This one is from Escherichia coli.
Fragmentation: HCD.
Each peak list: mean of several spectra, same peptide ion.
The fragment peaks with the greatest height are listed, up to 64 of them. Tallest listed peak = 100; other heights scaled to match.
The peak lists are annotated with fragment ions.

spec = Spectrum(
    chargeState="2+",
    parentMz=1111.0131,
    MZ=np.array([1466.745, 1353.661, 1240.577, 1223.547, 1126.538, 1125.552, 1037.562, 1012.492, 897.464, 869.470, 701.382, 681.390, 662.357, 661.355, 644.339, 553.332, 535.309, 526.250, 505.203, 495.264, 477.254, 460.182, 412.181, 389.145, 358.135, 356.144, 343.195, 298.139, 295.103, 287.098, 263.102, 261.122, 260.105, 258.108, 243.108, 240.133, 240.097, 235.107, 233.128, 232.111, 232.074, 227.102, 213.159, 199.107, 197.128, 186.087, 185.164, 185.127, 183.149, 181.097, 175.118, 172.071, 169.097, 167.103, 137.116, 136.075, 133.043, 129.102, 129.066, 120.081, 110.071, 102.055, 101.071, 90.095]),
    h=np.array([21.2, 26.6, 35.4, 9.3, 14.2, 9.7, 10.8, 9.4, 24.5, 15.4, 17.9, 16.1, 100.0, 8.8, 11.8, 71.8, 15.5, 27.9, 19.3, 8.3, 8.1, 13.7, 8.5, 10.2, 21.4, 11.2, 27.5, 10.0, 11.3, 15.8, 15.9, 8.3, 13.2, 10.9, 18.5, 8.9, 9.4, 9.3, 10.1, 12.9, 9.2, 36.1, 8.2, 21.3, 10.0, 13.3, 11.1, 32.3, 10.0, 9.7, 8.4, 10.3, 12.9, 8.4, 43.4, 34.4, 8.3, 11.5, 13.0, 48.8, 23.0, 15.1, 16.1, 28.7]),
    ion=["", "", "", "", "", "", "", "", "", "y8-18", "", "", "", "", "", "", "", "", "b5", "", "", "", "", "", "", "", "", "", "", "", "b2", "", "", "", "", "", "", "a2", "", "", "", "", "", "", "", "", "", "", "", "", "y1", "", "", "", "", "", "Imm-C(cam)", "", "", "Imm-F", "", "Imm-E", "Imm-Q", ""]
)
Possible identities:
  FDGNAC[Carbamidomethyl]VLLN[Deamidated]N[Deamidated]NSEQPIGTR: 10%
  FDGNAC[Carbamidomethyl]VLLN[Deamidated]NNSEQ[Deamidated]PIGTR: 10%
  FDGNAC[Carbamidomethyl]VLLNN[Deamidated]NSEQ[Deamidated]PIGTR: 5%
  FDGNAC[Carbamidomethyl]VLLN[Deamidated]NN[Deamidated]SEQPIGTR: 5%